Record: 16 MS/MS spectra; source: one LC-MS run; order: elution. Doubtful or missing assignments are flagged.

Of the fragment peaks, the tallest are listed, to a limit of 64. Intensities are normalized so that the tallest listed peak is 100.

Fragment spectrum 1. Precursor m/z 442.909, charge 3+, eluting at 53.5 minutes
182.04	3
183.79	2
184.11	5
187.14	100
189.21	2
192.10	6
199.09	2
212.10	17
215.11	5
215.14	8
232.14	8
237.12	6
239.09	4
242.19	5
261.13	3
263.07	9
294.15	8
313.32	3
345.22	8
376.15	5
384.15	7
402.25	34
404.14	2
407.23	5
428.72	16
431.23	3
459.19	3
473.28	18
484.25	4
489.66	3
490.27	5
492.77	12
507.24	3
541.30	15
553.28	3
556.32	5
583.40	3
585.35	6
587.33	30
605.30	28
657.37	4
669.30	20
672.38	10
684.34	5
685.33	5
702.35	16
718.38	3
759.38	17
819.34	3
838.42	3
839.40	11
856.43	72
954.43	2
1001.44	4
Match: GTAIKPGN(deam)NAGLGR [95%]
Calculated monoisotopic mass: 1325.7052 Da
Share of listed intensity explained: 48%
Matched peaks: y9 = 856.43; y4 = 402.25; y6 = 587.33; y5 = 473.28; y8 = 759.38; b3-18 = 212.10; y9^2 = 428.72; y7 = 702.35; y10^2 = 492.77; y9-17 = 839.40; y3 = 345.22; y2 = 232.14; int PGN(deam)N = 384.15; y7-17 = 685.33; y2-17 = 215.11; int IK = 242.19; y10-17^2 = 484.25

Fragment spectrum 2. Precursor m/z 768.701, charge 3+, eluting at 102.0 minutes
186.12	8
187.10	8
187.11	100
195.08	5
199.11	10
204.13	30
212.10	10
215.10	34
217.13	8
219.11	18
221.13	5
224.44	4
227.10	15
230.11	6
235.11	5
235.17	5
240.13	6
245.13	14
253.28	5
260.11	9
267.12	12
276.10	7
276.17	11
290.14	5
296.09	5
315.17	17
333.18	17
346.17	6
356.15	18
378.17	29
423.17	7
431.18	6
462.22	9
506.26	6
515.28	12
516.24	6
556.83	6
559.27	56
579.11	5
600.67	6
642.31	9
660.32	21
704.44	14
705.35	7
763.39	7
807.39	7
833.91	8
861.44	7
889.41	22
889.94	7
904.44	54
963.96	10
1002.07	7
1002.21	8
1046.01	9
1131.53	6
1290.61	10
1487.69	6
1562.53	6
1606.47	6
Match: DVYMQTFKEEKPFTPEEGK isolated at M+1 [95%]
Calculated monoisotopic mass: 2302.0828 Da
Share of listed intensity explained: 69%
Matched peaks: a2 = 187.11; y5 = 559.27; y8 = 904.44; b2 = 215.10; y2 = 204.13; b3 = 378.17; y6 = 660.32; int PEE = 356.15; y3-18 = 315.17; y3 = 333.18; int PE = 227.10; int PF = 245.13; int KEEK = 515.28; int FK = 276.17; y11 = 1290.61; int QT-18 = 212.10; int TP = 199.11; y4 = 462.22; y6-18 = 642.31; int MQ = 260.11; y2-18 = 186.12; int PF-28 = 217.13; y14^2 = 833.91; y7 = 807.39; int TFKE = 506.26; int PFT = 346.17; int QT = 230.11

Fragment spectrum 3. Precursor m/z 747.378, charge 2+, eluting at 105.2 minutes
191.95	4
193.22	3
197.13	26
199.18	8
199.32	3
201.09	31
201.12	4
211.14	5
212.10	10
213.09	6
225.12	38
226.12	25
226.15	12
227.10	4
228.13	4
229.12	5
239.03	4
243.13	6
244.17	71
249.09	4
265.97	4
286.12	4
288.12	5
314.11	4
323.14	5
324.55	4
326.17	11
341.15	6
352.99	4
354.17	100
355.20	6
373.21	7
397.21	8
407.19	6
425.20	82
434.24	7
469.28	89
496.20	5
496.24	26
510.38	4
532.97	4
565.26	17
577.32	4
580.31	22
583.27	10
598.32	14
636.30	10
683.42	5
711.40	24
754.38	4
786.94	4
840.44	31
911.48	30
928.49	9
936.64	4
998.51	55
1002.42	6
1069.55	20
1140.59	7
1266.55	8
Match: (pyro)-EIEAASAELEPQPK [75%]
Matched peaks: b3 = 354.17; y4 = 469.28; b4 = 425.20; y2 = 244.17; y9 = 998.51; b2 = 225.12; y7 = 840.44; int EA = 201.09; y8 = 911.48; a2 = 197.13; b5 = 496.24; int PQ = 226.12; y6 = 711.40; y5-18 = 580.31; y10 = 1069.55; b6-18 = 565.26; y5 = 598.32; y2-18 = 226.15; a3 = 326.17; b7-18 = 636.30; b6 = 583.27; a4 = 397.21; y11 = 1140.59; int IE = 243.13; b4-18 = 407.19; y3-17 = 355.20; int SAE = 288.12; int EP = 227.10

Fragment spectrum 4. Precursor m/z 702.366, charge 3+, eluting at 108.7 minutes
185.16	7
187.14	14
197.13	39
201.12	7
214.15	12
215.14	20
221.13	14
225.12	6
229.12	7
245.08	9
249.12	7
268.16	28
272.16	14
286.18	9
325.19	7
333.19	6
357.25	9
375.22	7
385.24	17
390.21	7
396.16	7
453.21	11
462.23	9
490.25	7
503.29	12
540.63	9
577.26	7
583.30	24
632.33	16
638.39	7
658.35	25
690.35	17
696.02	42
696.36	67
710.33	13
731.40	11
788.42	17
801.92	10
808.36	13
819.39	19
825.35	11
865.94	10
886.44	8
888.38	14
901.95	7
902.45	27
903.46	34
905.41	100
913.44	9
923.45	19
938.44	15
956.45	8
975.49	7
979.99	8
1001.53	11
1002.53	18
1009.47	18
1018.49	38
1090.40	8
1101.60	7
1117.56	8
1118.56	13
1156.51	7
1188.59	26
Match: QIDEFRPSLVSVRDEASR isolated at M+1 [70%]
Matched peaks: precursor-17^3 = 696.36; precursor-18^3 = 696.02; int VSV-18 = 268.16; y12^2 = 658.35; y15^3 = 583.30; y16-17^2 = 923.45; a2 = 214.15; y15-17^2 = 865.94; y4 = 462.23; int VSV = 286.18; b7 = 886.44; y17-17^2 = 979.99; b8-17 = 956.45; y5 = 577.26; b2-17 = 225.12; y3 = 333.19

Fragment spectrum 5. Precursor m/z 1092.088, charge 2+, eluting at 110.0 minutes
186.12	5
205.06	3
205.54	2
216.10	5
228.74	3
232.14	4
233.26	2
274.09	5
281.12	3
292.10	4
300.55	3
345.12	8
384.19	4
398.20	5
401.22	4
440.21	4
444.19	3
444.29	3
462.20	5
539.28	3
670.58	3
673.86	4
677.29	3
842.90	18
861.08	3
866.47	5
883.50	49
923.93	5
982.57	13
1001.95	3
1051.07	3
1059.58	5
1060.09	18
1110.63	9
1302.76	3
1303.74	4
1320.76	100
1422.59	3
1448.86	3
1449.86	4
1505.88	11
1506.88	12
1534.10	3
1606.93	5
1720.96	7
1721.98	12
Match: GM(ox)SAVNTGKPIQVPVGGEVLGR isolated at M+1 [99%]
Calculated monoisotopic mass: 2181.1576 Da
Share of listed intensity explained: 84%
Matched peaks: y13 = 1320.76; y9 = 883.50; precursor-64^2 M+1 = 1060.09; y10 = 982.57; y17 M+1 = 1721.98; y15 M+1 = 1506.88; y15 = 1505.88; y11 = 1110.63; b4-18 = 345.12; y17 = 1720.96; b5 = 462.20; b5-64 = 398.20; y16 = 1606.93; precursor-64^2 = 1059.58; b3-18 = 274.09; int GK = 186.12; int NT = 216.10; y9-17 = 866.47; y13-17 = 1303.74; y2 = 232.14; int PVGGE = 440.21; y14 M+1 = 1449.86; b3 = 292.10; int NTGK = 401.22; b7 = 677.29; y14 = 1448.86; y13-18 = 1302.76; int PVGGEV = 539.28; b5-18 = 444.19; y4 = 444.29; b2 = 205.06

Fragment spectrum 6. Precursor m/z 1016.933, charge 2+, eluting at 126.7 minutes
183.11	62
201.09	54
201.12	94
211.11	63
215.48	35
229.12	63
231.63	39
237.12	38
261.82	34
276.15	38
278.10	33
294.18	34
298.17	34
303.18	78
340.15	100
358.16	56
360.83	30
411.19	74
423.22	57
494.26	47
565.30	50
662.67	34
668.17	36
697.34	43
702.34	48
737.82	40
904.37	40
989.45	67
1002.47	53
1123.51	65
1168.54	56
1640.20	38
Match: EVEAMGM(ox)TGDEAVMAAFEK isolated at M+1 [60%]; or EVEAMGMTGDEAVM(ox)AAFEK isolated at M+1 [15%]; or EVEAM(ox)GMTGDEAVMAAFEK isolated at M+1 [10%]
Localization is not certain.
Matched peaks under the best match: b3-18 = 340.15; a2 = 201.12; b4-18 = 411.19; b2 = 229.12; b2-18 = 211.11; y3 = 423.22; b3 = 358.16; int EA = 201.09; y5 = 565.30; y4 = 494.26; y2 = 276.15

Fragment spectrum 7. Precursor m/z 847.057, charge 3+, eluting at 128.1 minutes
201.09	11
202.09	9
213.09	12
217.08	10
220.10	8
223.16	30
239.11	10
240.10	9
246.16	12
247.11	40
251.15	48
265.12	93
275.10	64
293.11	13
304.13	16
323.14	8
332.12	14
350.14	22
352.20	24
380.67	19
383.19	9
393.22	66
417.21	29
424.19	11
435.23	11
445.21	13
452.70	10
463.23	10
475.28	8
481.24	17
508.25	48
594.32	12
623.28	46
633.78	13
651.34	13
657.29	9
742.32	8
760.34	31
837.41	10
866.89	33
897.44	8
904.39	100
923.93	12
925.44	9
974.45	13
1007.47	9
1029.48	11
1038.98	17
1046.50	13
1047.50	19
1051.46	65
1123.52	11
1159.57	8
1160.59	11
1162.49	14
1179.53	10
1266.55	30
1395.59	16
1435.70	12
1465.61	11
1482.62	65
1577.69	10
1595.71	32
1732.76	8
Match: EYGIETLHLSESQFGSHDDFAR isolated at M+1 [99%]
Calculated monoisotopic mass: 2537.1459 Da
Share of listed intensity explained: 72%
Matched peaks: y8 = 904.39; a2 = 265.12; y3 = 393.22; y13 = 1482.62; y9 = 1051.46; b2-18 = 275.10; y4 = 508.25; int LH = 251.15; y5 = 623.28; y15^2 = 866.89; y14 = 1595.71; y6 = 760.34; y11 = 1266.55; int LH-28 = 223.16; int TLH = 352.20; b3 = 350.14; y6^2 = 380.67; int ETLH = 481.24; y12 = 1395.59; y10-17 = 1162.49; b3-18 = 332.12; b2 = 293.11; b4-18 = 445.21; y11^2 = 633.78; y2 = 246.16; y20^2 = 1123.52; y7^2 = 424.19; y14-18 = 1577.69; y8^2 = 452.70; int SE = 217.08; y10 = 1179.53; b8-18 = 925.44; y15 = 1732.76

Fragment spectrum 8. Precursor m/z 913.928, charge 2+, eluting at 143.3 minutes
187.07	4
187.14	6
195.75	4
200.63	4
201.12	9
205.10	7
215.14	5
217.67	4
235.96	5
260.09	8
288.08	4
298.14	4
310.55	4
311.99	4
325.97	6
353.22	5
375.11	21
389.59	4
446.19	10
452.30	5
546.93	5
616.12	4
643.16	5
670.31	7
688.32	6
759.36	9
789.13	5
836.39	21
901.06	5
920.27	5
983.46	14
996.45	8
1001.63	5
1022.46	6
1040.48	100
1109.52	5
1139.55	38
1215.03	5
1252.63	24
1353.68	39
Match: SGDDVTLVGFGTFTTGD(-h2o)R [10%]; or SGDDVTLVGFGT(-h2o)FTTGDR [10%]; or SGDDVTLVGFGTFT(-h2o)TGDR [10%]; or SGDDVTLVGFGTFTT(-h2o)GDR [10%]
Localization is not certain.
Matched peaks under the best match: y10 = 1040.48; y13 = 1353.68; y11 = 1139.55; y12 = 1252.63; b4 = 375.11; y8 = 836.39; y9 = 983.46; int VT = 201.12; b3 = 260.09; int GF = 205.10; b7-18 = 670.31; int TL-28 = 187.14; y10-18 = 1022.46; b7 = 688.32; int TL = 215.14; int GDD = 288.08

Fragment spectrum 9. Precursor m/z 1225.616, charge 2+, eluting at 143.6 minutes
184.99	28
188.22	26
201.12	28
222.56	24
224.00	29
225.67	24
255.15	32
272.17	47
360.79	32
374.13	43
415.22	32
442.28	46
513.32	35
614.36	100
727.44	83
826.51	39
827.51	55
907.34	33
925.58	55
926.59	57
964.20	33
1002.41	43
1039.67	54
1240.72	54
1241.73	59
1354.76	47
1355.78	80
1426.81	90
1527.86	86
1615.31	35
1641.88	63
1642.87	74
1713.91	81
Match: VTGSNDYADTANSDIVVITAGLPR isolated at M+1 [90%]
Calculated monoisotopic mass: 2448.2132 Da
Share of listed intensity explained: 58%
Matched peaks: y6 = 614.36; y7 = 727.44; y16 M+1 = 1642.87; y16 = 1641.88; y12 M+1 = 1241.73; y9 M+1 = 926.59; y8 M+1 = 827.51; y9 = 925.58; y12 = 1240.72; y2 = 272.17; y13 = 1354.76; y4 = 442.28; int GSND = 374.13; y8 = 826.51; y5 = 513.32; y2-17 = 255.15; int SDIV = 415.22; b2 = 201.12

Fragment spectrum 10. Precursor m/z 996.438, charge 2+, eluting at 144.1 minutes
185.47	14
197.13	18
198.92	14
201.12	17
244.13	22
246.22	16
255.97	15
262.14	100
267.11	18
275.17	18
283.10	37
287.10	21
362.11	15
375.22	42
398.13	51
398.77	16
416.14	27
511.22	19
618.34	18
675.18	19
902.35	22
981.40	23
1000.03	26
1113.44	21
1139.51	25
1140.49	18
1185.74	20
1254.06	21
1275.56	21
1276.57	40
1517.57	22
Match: EGNDLWHEMMESGVIDK isolated at M+2 [90%]
Calculated monoisotopic mass: 1988.8608 Da
Share of listed intensity explained: 57%
Matched peaks: y2 = 262.14; b4-18 = 398.13; y3 = 375.22; y11 M+1 = 1276.57; b3-18 = 283.10; b4 = 416.14; b8 = 981.40; y2-18 = 244.13; y11 = 1275.56; int GND = 287.10; b5-18 = 511.22; int HE = 267.11; y6 = 618.34

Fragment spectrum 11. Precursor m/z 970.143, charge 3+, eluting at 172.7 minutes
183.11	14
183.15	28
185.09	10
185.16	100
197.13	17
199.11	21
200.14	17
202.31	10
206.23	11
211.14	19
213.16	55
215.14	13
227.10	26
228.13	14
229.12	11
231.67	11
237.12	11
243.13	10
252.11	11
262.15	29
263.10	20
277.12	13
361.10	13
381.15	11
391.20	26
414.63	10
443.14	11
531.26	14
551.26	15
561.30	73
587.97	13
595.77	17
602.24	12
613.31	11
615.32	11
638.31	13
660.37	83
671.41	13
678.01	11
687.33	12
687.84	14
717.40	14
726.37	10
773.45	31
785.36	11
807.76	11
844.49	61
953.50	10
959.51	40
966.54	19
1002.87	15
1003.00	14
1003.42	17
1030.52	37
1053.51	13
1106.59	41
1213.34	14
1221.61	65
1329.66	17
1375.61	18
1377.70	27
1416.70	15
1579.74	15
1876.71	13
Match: LVIDN(deam)MTQHYLSNGVDFDAIVGIESR isolated at M+1 [80%]; or LVIDNMTQ(deam)HYLSNGVDFDAIVGIESR isolated at M+1 [5%]
Matched peaks under the best match: a2 = 185.16; y6 = 660.37; y5 = 561.30; y11 = 1221.61; y8 = 844.49; b2 = 213.16; y10 = 1106.59; y9 = 959.51; y7 = 773.45; y2 = 262.15; y13 = 1377.70; y3 = 391.20; int DF = 263.10; b11 = 1329.66; int IE-28 = 215.14; b9 = 1053.51; int ID = 229.12; b14-18^2 = 785.36; int IE = 243.13

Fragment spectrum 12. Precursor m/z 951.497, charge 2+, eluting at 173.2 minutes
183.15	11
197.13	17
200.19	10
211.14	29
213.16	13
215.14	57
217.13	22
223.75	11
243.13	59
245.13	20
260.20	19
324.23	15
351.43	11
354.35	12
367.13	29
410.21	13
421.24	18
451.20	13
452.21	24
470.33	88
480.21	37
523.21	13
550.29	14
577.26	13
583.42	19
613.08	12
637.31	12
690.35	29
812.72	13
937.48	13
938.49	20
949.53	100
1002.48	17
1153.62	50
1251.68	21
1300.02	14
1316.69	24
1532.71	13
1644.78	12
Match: ELLTEYGFPGD(-h2o)DIPIIK [20%]; or ELLTEYGFPGDD(-h2o)IPIIK [20%]
Localization is not certain.
Matched peaks under the best match: y9 = 949.53; y4 = 470.33; b2 = 243.13; a2 = 215.14; y11 = 1153.62; int PGD(-h2o)DI = 480.21; int IP = 211.14; int PGD(-h2o)D = 367.13; y12 = 1316.69; int FP-28 = 217.13; int FP = 245.13; y2 = 260.20; y5 = 583.42; int IPI = 324.23; int PGD(-h2o)DIP = 577.26; int IP-28 = 183.15

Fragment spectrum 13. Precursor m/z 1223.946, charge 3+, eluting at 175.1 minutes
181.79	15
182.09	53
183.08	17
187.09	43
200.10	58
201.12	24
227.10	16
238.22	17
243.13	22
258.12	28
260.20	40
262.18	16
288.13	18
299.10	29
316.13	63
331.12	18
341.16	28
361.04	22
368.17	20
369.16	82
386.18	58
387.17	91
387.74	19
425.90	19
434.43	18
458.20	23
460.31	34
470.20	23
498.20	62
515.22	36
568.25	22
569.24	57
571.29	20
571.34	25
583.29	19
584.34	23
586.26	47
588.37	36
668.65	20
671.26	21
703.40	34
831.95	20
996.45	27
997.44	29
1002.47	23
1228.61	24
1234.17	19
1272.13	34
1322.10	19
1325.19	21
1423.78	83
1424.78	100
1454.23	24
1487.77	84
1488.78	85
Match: QAWEAIEQGISIETWAETHPELQAM(ox)VDQSLLK isolated at M+2 [85%]
Calculated monoisotopic mass: 3666.7876 Da
Share of listed intensity explained: 71%
Matched peaks: y13-64 M+1 = 1424.78; int AWE = 387.17; y13 M+1 = 1488.78; y13 = 1487.77; y13-64 = 1423.78; b3-17 = 369.16; int WE = 316.13; b4-17 = 498.20; b2 = 200.10; b3 = 386.18; b5-17 = 569.24; b2-18 = 182.09; b5 = 586.26; y2 = 260.20; b4 = 515.22; y5 = 588.37; y4 = 460.31; y6 = 703.40; int AW = 258.12; b9-17 = 996.45; y5-17 = 571.34; int IS = 201.12; int AWEA = 458.20; b5-18 = 568.25; int IE = 243.13; b3-18 = 368.17; int DQS = 331.12; int TW = 288.13; b2-17 = 183.08; int PE = 227.10

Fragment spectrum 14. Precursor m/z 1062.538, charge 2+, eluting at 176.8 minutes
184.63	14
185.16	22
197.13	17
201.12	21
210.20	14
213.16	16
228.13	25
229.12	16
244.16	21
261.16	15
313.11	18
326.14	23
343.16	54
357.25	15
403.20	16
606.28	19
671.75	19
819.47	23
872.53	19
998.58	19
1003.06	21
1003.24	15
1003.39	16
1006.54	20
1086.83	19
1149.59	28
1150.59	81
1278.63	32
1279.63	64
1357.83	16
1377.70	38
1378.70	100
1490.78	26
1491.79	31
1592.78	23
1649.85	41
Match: LNDMGTIVEGSADELFAIAR isolated at M+2 [90%]
Calculated monoisotopic mass: 2121.0412 Da
Share of listed intensity explained: 55%
Matched peaks: y13 M+1 = 1378.70; y11 M+1 = 1150.59; y12 M+1 = 1279.63; b3 = 343.16; y13 = 1377.70; y12 = 1278.63; y14 M+1 = 1491.79; y11 = 1149.59; y14 = 1490.78; b2 = 228.13; b3-17 = 326.14; y7 = 819.47; int MGTI = 403.20

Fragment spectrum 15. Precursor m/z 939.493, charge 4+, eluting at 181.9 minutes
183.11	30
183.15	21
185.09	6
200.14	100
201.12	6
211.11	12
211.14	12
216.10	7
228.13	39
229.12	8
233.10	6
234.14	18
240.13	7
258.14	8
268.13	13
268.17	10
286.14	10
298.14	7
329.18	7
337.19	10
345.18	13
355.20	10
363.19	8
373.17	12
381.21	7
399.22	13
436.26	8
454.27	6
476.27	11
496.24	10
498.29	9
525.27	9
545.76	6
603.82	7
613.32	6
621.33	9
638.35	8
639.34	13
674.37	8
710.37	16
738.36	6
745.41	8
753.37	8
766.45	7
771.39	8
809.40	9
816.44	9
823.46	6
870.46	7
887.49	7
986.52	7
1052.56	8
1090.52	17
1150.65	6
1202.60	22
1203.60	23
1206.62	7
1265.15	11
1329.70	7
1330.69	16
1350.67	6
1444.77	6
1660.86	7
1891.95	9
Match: NLSGIDPSTLVKPAENLITMTDIKSEYIAYLESK isolated at M+1 [80%]; or N(deam)LSGIDPSTLVKPAENLITMTDIKSEYIAYLESK [5%]
The 1 Da shift has two readings: isotope or deamidation.
Matched peaks under the best match: a2 = 200.14; b2 = 228.13; int LS-18 = 183.11; y10 M+1 = 1203.60; y10 = 1202.60; y2 = 234.14; y6 = 710.37; y11 = 1330.69; y5 = 639.34; int PSTL = 399.22; y3-18 = 345.18; int SGID = 373.17; b2-17 = 211.11; y4 = 476.27; y22^2 = 1265.15; int GID = 286.14; int PSTLV = 498.29; y16 = 1891.95; y5-18 = 621.33; int PAENL = 525.27; int ID = 229.12; int PAENLI = 638.35; y13-17^2 = 771.39; y3 = 363.19; int LSG = 258.14; y8 = 986.52; b3-17 = 298.14; int LSG-18 = 240.13; y7 = 823.46; int PS = 185.09; int LS = 201.12; int TM = 233.10

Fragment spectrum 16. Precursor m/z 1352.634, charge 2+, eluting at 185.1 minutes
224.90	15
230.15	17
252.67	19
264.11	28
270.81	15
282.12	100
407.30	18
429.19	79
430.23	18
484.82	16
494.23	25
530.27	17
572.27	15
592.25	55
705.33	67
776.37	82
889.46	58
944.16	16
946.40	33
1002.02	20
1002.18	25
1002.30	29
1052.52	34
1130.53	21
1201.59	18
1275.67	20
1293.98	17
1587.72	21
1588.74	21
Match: GSHFYLALYWAEALASQDADAEM(ox)K isolated at M+1 [90%]
Calculated monoisotopic mass: 2702.2323 Da
Share of listed intensity explained: 67%
Matched peaks: b3 = 282.12; b7 = 776.37; b4 = 429.19; b6 = 705.33; b8 = 889.46; b5 = 592.25; b9 = 1052.52; y9-64 = 946.40; b3-18 = 264.11; y4 = 494.23; y11-64 = 1130.53; y4-64 = 430.23; y2-64 = 230.15

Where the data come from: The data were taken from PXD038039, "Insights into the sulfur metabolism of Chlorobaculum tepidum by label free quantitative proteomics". The biological source of the sample is Chlorobaculum tepidum TLS. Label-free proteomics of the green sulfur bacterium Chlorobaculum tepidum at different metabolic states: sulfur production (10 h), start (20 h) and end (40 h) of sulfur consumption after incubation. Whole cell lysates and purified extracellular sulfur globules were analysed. Sample conditions: material: whole cell lysate; time: 20 hours post incubation. Proteins were proteolysed with trypsin. Fragmentation used: HCD.